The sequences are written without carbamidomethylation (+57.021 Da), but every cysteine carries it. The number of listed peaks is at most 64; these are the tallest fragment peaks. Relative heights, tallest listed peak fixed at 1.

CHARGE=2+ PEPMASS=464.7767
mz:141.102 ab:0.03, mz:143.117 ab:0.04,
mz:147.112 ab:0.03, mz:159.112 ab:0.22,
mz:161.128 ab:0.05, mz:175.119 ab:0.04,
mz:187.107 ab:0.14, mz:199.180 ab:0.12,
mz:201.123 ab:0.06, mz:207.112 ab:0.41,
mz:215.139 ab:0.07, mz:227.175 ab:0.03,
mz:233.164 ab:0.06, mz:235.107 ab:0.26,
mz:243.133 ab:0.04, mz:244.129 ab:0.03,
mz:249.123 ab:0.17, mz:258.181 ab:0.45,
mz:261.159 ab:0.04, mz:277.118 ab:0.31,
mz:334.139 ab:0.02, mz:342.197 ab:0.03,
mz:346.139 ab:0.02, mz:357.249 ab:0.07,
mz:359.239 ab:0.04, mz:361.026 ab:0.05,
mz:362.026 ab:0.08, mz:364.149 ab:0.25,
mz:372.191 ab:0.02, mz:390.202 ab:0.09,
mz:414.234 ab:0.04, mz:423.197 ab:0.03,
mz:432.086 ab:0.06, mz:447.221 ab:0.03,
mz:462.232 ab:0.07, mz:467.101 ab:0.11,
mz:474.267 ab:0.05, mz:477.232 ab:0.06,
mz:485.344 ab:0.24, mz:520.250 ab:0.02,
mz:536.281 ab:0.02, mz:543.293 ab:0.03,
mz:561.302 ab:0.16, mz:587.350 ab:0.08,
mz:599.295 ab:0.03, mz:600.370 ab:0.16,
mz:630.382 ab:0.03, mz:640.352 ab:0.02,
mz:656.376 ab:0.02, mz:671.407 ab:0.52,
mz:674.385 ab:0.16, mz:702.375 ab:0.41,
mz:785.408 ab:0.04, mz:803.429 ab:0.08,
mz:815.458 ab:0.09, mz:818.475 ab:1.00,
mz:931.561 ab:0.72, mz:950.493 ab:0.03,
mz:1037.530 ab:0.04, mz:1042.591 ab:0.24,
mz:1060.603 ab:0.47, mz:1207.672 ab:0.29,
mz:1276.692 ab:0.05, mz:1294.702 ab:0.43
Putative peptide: LLDLDALR (probable, 90%)
Calculated mass: 927.5389 Da
Explained intensity: 10%
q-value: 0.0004
Taxon: Homo sapiens
Measured neutral mass: 927.539 Da
Order not shown by the fragments: A6-L7
Peak assignments: 175.119 (y(1)), 199.180 (a(2)), 227.175 (b(2)), 342.197 (b(3)), 359.239 (y(3)), 474.267 (y(4)), 587.350 (y(5)), 702.375 (y(6)), 815.458 (y(7))

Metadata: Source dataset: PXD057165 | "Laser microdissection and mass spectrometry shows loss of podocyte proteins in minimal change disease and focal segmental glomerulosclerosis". Sample organism: Homo sapiens. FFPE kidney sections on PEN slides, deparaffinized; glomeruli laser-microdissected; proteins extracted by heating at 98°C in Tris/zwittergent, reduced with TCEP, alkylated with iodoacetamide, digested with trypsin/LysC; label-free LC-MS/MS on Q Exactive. Sample conditions: material: kidney glomeruli (laser-microdissected, FFPE biopsy); clinical group: membranous nephropathy. Digest: trypsin. MS instrument: Q Exactive.